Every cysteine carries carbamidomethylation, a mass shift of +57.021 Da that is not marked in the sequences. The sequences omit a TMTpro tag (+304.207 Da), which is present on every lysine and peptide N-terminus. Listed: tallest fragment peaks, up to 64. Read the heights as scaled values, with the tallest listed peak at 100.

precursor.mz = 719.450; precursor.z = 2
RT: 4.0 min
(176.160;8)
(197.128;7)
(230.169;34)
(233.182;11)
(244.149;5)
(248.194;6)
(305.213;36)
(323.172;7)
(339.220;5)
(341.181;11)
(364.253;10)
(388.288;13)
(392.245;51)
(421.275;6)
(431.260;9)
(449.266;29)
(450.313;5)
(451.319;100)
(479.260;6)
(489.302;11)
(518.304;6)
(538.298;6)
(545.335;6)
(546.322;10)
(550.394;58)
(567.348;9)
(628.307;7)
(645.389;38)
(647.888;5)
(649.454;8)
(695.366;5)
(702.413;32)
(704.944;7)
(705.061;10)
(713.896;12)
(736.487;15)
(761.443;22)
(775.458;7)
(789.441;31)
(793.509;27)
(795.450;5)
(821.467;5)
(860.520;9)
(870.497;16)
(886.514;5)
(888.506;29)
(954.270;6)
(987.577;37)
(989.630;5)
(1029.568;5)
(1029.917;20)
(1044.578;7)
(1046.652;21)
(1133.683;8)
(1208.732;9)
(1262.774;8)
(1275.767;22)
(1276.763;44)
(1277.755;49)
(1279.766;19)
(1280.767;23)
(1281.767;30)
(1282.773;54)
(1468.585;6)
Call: SGPVGSVVK
Assignment confidence: confident
Formula: C52[13C]14H114N12[15N]4O18 | Theoretical neutral mass: 1436.8848 Da | Bonds covered: 8 of 8 | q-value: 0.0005 | From protein: Erbin (ERBIN, Q96RT1) | Protein positions: 861-869 | Species: Homo sapiens | Stretches of unproven order: none
Ion assignments: 197.128 is int. PV, 305.213 is cleaved tag, 341.181 is int. PVGS, 364.253 is a1, 392.245 is b1, 421.275 is a2, 431.260 is b2-H2O, 449.266 is b2, 451.319 is y1, 546.322 is b3, 550.394 is y2, 645.389 is b4, 649.454 is y3, 702.413 is b5, 736.487 is y4, 761.443 is a6, 789.441 is b6, 793.509 is y5, 860.520 is a7, 870.497 is b7-H2O, 888.506 is b7, 987.577 is b8, 989.630 is y7, 1046.652 is y8

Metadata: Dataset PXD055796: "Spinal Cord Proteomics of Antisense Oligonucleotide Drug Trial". The sample comes from Homo sapiens. Urea lysis, LysC/trypsin digestion, HLB desalting, TMT labelling with a pooled internal standard per batch, high-pH reversed-phase offline fractionation, nano C18 180-min gradient, data-dependent HCD MS/MS on Orbitrap Astral. Sample details: run type: fraction series; material: spinal cord tissue; extract: high-pH reversed-phase peptide fraction; fraction: 06. Proteolysis was carried out with trypsin. Instrument = Orbitrap Astral; fragmentation = HCD.